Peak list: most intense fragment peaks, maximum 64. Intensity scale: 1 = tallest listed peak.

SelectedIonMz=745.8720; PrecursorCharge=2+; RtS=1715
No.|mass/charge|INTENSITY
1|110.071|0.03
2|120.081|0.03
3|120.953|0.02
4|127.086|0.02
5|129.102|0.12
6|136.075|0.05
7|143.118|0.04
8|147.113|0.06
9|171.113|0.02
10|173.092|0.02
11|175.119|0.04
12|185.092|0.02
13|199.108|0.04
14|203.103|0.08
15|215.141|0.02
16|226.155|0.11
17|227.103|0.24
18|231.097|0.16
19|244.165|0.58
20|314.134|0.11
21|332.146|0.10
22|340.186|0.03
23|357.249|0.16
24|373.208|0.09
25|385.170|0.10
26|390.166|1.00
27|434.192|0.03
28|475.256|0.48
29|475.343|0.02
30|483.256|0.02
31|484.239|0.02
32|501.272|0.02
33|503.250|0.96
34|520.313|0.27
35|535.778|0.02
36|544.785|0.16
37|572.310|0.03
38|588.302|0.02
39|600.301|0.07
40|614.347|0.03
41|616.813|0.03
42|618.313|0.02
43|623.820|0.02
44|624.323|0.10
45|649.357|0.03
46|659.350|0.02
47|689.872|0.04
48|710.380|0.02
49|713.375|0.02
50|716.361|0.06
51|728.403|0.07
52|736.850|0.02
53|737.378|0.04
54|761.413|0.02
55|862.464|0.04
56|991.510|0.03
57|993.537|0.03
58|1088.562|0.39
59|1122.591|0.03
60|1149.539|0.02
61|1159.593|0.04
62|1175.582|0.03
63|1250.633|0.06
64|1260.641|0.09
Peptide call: TETAPETFIQPEK
Confidence in the match: weak
Lower-ranked matches: TETAPETFIQEPK, weak
These differ by one swap of neighbours.
Measured neutral mass: 1489.729 Da
Peaks accounted for, taking the likeliest candidate:
* 120.081 = F immonium
* 129.102 = y1-H2O
* 147.113 = y1
* 203.103 = a2
* 231.097 = b2
* 314.134 = b3-H2O
* 332.146 = b3
* 373.208 = y3
* 385.170 = b4-H2O
* 483.256 = y4-H2O
* 484.239 = y4-NH3
* 501.272 = y4
* 535.778 = y9-H2O^2
* 544.785 = y9^2
* 588.302 = internal PETFI
* 614.347 = y5
* 716.361 = internal PETFIQ
* 761.413 = y6
* 862.464 = y7
* 991.510 = y8
* 1088.562 = y9
* 1159.593 = y10
* 1260.641 = y11

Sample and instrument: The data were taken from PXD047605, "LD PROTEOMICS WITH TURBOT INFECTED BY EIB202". The sample was sourced from Scophthalmus maximus. Turbot were injected intraperitoneally with PBS, live Edwardsiella piscicida EIB202, or inactivated EIB202 to test how immune stimulation changes the liver lipid droplet proteome. Liver lipid droplets were isolated 48 hours after injection and analysed by label-free quantitative proteomics. Enzyme used for proteolysis: trypsin. Run on Q Exactive HF, fragmented with HCD.